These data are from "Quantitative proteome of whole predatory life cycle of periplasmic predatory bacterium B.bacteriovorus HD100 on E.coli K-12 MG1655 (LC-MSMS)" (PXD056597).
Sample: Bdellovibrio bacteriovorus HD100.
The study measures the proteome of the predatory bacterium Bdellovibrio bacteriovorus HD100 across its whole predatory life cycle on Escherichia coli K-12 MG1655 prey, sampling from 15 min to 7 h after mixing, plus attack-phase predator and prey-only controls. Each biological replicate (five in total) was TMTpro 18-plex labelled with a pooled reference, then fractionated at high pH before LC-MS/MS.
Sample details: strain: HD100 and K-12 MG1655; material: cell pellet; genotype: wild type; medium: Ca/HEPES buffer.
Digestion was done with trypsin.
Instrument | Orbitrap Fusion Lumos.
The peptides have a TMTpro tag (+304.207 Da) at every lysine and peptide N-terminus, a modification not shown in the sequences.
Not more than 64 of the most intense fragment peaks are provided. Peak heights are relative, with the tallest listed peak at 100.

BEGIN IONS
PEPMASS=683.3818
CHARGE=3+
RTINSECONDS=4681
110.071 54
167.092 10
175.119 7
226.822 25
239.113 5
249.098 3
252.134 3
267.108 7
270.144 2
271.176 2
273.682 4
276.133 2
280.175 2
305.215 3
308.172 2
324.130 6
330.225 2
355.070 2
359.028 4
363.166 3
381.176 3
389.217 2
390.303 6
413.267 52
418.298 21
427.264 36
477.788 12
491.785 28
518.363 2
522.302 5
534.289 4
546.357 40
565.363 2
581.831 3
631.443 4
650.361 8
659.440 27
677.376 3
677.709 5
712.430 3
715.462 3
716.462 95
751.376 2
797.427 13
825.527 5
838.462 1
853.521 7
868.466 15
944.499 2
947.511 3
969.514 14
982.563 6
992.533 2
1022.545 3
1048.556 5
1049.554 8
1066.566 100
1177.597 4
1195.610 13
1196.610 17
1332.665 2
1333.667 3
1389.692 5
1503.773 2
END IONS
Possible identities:
1) LQLGHEPTAFQSFIR | secure, 99%
PTMs: only the fixed ones
Chemical formula: C88[13C]7H147N23[15N]2O25
Monoisotopic mass: 2047.1175 Da
Share of listed intensity explained: 79%
Cleavages seen: 12 of 14
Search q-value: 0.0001
Source protein: Glycerol-3-phosphate transporter (glpT, Q6ML66)
Taxon: Bdellovibrio bacteriovorus
Observed mass: 2047.124 Da
Fragment matches: H immonium (110.071), y1+ (175.119), int(HE-CO) (239.113), int(HE-H2O) (249.098), int(PTA-H2O) (252.134), int(HE) (267.108), int(PTA) (270.144), y2-NH3+ (271.176), int(FQ) (276.133), cleaved tag (305.215), int(LGH) (308.172), int(GHE) (324.130), int(FQS) (363.166), a1+ (390.303), b1+ (418.298), b5++ (427.264), b6++ (491.785), a2+ (518.363), y4+ (522.302), b2+ (546.357), b8-H2O++ (581.831), a3+ (631.443), y5+ (650.361), b3+ (659.440), parent-H2O+++ (677.376), parent-NH3+++ (677.709), b4+ (716.462), y6+ (797.427), a5+ (825.527), b5+ (853.521), y7+ (868.466), y8+ (969.514), b6+ (982.563), y9-H2O+ (1048.556), y9+ (1066.566), y10-H2O+ (1177.597), y10+ (1195.610), y10+ 13C (1196.610), y11+ (1332.665), y11+ 13C (1333.667), y12+ (1389.692)